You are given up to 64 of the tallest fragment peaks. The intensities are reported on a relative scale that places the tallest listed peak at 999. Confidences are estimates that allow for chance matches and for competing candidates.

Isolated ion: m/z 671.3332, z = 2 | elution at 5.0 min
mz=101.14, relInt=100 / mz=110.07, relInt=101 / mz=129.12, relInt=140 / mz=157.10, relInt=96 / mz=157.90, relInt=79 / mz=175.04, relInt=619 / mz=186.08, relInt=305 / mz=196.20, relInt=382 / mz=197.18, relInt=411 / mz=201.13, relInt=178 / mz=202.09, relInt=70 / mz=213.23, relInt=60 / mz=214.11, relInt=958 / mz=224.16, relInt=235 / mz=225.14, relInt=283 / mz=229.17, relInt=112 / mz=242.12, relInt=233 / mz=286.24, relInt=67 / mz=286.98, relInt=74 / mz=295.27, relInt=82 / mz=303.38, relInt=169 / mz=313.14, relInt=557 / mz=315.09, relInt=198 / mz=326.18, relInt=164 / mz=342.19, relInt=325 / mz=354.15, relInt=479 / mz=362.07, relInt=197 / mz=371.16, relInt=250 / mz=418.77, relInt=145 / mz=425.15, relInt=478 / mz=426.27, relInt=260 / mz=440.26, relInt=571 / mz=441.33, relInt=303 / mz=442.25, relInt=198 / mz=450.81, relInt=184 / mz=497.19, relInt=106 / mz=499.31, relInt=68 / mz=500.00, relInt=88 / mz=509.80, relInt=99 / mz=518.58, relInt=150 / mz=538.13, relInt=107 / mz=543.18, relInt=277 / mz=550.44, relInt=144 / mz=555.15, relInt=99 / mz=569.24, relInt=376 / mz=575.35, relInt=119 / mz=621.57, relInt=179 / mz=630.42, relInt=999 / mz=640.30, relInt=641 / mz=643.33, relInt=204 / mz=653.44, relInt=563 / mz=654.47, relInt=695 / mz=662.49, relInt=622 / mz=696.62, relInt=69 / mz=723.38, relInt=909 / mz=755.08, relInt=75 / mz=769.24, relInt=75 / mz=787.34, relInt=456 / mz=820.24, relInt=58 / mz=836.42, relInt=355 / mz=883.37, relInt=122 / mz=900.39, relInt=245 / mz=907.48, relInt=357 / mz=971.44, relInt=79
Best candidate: QLEALM(ox)AEHQR, probability 0.99
Mods: oxidation on M6 | Chemical formula: C55H92N18O19S | Theoretical neutral mass: 1340.6507 Da | Matched intensity: 43% | Cleavages seen: 8 of 10 | Residues the ladder does not order: Q1-L2, H9-Q10
Identified fragments: [(214.11, "a2"), (640.30, "y5"), (662.49, "parent-18^2"), (175.04, "y1"), (440.26, "y3"), (354.15, "b3-17"), (425.15, "b4-17"), (787.34, "y6"), (569.24, "y4"), (225.14, "b2-17"), (371.16, "b3"), (900.39, "y7"), (224.16, "b2-18"), (242.12, "b2"), (442.25, "b4"), (450.81, "y7^2"), (883.37, "y7-17"), (110.07, "imm(H)"), (101.14, "a1"), (555.15, "b5"), (157.10, "y1-18"), (971.44, "y8"), (769.24, "y6-18"), (286.24, "y2-17")]

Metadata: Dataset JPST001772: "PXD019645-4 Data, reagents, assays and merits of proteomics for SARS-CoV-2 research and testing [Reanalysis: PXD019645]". The proteins had been digested by trypsin. Tandem mass spectra were obtained on Orbitrap Fusion Lumos. Fragment tolerance: 0.5 m/z.